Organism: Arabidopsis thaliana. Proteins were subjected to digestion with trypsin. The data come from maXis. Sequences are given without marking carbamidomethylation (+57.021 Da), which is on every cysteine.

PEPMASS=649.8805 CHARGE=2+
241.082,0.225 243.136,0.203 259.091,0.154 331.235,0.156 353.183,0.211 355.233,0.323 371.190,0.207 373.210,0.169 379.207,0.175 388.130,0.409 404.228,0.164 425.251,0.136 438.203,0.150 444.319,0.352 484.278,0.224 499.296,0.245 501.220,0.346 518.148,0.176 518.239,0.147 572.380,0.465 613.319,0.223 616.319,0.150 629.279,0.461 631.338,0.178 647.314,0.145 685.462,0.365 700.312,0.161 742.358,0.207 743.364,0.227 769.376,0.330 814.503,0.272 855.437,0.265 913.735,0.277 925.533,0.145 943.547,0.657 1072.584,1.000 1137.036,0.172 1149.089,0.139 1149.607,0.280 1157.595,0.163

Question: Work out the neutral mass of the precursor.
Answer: In daltons, 1297.746, from (m/z − 1.00728) × 2.

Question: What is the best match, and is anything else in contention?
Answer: LLEEEIQILAK (very strong, 99%)

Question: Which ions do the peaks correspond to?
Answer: 331.235 is y(3), 444.319 is y(4), 572.380 is y(5), 685.462 is y(6), 814.503 is y(7), 943.547 is y(8), 1072.584 is y(9), 855.437 is b(7), 925.533 is y(8)-H2O, 353.183 is internal EIQ-H2O, 355.233 is internal IQI, 371.190 is internal EIQ, 484.278 is internal EIQI, 501.220 is internal LEEE